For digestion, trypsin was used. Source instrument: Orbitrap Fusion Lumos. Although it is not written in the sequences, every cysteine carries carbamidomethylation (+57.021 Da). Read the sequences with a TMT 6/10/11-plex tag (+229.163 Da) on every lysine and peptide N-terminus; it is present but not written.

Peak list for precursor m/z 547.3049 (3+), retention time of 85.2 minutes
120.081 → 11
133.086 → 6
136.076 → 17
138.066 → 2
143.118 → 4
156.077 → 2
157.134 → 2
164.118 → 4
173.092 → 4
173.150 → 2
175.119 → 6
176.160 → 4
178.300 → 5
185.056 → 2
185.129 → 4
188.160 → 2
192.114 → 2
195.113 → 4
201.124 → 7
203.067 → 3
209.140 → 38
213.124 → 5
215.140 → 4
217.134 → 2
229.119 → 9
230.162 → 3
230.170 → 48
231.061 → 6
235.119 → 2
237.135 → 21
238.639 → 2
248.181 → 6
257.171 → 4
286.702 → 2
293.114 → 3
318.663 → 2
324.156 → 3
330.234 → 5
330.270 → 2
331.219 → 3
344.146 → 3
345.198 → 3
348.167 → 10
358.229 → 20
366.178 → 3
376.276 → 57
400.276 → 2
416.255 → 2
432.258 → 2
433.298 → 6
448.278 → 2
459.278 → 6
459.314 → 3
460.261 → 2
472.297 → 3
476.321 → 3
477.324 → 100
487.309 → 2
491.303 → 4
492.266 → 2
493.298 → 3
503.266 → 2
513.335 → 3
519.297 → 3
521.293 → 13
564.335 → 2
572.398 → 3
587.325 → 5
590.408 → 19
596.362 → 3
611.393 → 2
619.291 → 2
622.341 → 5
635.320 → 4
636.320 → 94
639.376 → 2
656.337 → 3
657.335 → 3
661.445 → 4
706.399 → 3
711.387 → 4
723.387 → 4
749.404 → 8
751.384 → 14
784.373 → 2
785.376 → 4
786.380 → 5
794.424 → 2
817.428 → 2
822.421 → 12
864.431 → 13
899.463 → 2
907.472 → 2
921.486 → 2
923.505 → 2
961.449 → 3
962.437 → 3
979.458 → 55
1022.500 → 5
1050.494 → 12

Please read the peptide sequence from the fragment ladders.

For the precursor at m/z 547.3049 in charge state 3+, the neutral mass is 1638.893 Da.

y series, reading in from the C-terminus, initial value water plus a proton (19.018):
y1 376.276: +357.258 = K(+229.16)
y2 477.324: +101.048 = T
y3 590.408: +113.084 = L/I
y4 661.445: +71.037 = A
Final y -> MH+: 978.46 = a gap (residues unknown)

Take a proton (1.007) as the start and read the b series from the N-terminus:
b1 358.229: +357.222 = Q with the terminal +229.16
b2 521.293: +163.064 = Y
b3 636.320: +115.027 = D
b4 749.404: +113.084 = L/I
b5 864.431: +115.027 = D
b6 979.458: +115.027 = D
b7 1050.494: +71.036 = A
From the last b ion up to MH+ less water: 571.40 = a gap (residues unknown)

The sequence assigned to this spectrum is QYDIDDAITK, and its computed mass is 1638.887 Da. Telling L from I takes more than these masses.

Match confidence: 0.99
Peak annotations: imm(Y) (136.076) | AI-CO internal (157.134) | AI internal (185.129) | DI-CO internal (201.124) | DD-CO internal (203.067) | IT internal (215.140) | DI internal (229.119) | y2-H2O++ (230.162) | tag ion (230.170) | DD internal (231.061) | y3-H2O++ (286.702) | a1 (330.234) | DID internal (344.146) | b1 (358.229) | y1 (376.276) | y2-H2O (459.314) | y2 (477.324) | a2 (493.298) | b2 (521.293) | y3-H2O (572.398) | y3 (590.408) | b3-NH3 (619.291) | b3 (636.320) | y4 (661.445) | b4 (749.404) | b5 (864.431) | b6-H2O (961.449) | b6-NH3 (962.437) | b6 (979.458) | a7 (1022.500) | b7 (1050.494)